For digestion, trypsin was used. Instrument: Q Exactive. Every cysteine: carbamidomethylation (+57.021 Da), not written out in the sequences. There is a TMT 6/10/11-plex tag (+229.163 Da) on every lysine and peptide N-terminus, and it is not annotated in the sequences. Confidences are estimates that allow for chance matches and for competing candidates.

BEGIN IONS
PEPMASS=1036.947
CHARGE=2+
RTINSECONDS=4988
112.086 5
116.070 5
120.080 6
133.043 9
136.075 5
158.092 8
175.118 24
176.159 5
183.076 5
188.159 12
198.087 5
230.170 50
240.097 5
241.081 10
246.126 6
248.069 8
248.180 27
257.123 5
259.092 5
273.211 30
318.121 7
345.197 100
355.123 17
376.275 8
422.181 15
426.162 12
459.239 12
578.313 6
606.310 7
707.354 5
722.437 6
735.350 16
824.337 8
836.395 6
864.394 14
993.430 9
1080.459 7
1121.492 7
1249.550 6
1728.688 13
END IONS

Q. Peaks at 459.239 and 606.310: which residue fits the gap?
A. Observed difference: 147.071. Matching residue: phenylalanine (F). Residue mass: 147.068.

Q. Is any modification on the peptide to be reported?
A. Yes (deamidation on N1).

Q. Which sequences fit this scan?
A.
1) N(+0.98)NFEEEQQCLESCR (99%)

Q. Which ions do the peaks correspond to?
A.
immonium R-NH3 112.086
immonium F 120.080
immonium C(cam) 133.043
y(1)-NH3 158.092
y(1) 175.118
whole tag 230.170
int. EE-H2O 241.081
int. SC 248.069
int. QQ 257.123
int. EE 259.092
y(2)-NH3 318.121
b(1) 345.197
y(3) 422.181
b(2) 459.239
a(3) 578.313
b(3) 606.310
a(4) 707.354
b(4) 735.350
y(6) 824.337
a(5) 836.395
b(5) 864.394
b(6) 993.430
y(8) 1080.459
b(7) 1121.492
b(8) 1249.550
y(13) 1728.688